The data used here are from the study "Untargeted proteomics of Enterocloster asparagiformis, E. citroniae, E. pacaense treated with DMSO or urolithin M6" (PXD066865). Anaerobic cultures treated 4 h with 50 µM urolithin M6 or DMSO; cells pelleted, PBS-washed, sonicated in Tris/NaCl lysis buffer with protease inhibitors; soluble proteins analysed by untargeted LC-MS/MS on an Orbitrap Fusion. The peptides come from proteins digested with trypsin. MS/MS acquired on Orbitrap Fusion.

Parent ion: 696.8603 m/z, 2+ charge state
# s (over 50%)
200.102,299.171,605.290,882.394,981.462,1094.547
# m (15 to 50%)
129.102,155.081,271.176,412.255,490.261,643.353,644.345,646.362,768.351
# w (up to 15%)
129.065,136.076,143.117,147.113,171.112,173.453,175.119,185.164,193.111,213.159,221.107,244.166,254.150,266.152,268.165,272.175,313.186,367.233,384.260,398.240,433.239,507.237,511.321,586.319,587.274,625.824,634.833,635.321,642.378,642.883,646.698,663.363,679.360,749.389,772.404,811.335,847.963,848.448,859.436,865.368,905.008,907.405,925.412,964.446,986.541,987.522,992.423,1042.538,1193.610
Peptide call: GAAVIVNYN(deam)GSAQK, 0.99
Chemical formula: C60H97N17O21
Precursor mass error: +1.1 ppm
Explained intensity: 68%
From protein: 3-oxoacyl-[acyl-carrier-protein] reductase (fabG, A0ABV1CZS1)
Location: 28-41
Protein's organism: Enterocloster hominis
Neutral mass: 1391.706 Da
Order taken from the database: G1-A2, S11-Q13
Interpreted peaks: b_2 = 129.065; y_1-H2O = 129.102; imm Y = 136.076; internal-AV-CO = 143.117; y_1 = 147.113; internal-AV = 171.112; internal-VI-CO = 185.164; b_3 = 200.102; internal-VI = 213.159; a_4 = 271.176; b_4 = 299.171; a_5 = 384.260; b_5 = 412.255; y_4 = 433.239; y_5 = 490.261; b_6 = 511.321; y_6-H2O = 587.274; y_6 = 605.290; y_7 = 768.351; y_8-NH3 = 865.368; y_8 = 882.394; y_9 = 981.462; y_10 = 1094.547; y_11 = 1193.610